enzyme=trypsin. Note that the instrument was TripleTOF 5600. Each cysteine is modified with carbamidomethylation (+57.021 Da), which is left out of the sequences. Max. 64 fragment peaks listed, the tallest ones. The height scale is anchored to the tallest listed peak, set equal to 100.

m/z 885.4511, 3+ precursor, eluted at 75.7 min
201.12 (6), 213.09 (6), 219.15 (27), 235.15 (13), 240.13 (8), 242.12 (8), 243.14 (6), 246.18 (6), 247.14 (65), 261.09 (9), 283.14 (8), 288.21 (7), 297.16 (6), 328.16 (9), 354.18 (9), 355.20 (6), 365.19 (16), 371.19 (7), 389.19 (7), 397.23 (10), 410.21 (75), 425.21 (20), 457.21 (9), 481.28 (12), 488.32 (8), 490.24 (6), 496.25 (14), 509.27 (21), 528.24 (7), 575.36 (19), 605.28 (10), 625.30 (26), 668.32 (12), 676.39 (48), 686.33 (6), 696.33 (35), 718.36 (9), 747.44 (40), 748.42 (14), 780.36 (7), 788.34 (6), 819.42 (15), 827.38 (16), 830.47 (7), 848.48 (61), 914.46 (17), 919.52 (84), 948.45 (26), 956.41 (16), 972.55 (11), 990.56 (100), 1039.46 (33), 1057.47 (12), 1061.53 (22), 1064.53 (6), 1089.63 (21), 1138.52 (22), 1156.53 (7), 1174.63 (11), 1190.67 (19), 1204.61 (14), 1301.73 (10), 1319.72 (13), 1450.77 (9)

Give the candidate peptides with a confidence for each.
VFYVPAAGGAAEAMETVAATATSTVLR, 0.99

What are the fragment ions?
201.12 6 int(TV)
213.09 6 unassigned
219.15 27 a2
235.15 13 unassigned
240.13 8 int(PAA)
242.12 8 unassigned
243.14 6 unassigned
246.18 6 unassigned
247.14 65 b2
261.09 9 int(ME)
283.14 8 unassigned
288.21 7 y2
297.16 6 int(PAAG)
328.16 9 unassigned
354.18 9 int(PAAGG)
355.20 6 unassigned
365.19 16 unassigned
371.19 7 unassigned
389.19 7 unassigned
397.23 10 unassigned
410.21 75 b3
425.21 20 int(PAAGGA)
457.21 9 unassigned
481.28 12 a4
488.32 8 y4
490.24 6 unassigned
496.25 14 unassigned
509.27 21 b4
528.24 7 unassigned
575.36 19 y5
605.28 10 unassigned
625.30 26 unassigned
668.32 12 unassigned
676.39 48 y6
686.33 6 unassigned
696.33 35 unassigned
718.36 9 unassigned
747.44 40 y7
748.42 14 unassigned
780.36 7 unassigned
788.34 6 unassigned
819.42 15 unassigned
827.38 16 unassigned
830.47 7 y8-H2O
848.48 61 y8
914.46 17 unassigned
919.52 84 y9
948.45 26 unassigned
956.41 16 unassigned
972.55 11 y10-H2O
990.56 100 y10
1039.46 33 unassigned
1057.47 12 unassigned
1061.53 22 unassigned
1064.53 6 y23-H2O++
1089.63 21 y11
1138.52 22 unassigned
1156.53 7 unassigned
1174.63 11 unassigned
1190.67 19 y12
1204.61 14 b13
1301.73 10 y13-H2O
1319.72 13 y13
1450.77 9 y14

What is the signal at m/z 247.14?
m/z 247.14 is assigned as b2, that is, the first 2 residues (VF), charge 1+.

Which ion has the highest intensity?
That peak, m/z 990.56, is y10: the last 10 residues (AATATSTVLR), charge 1+.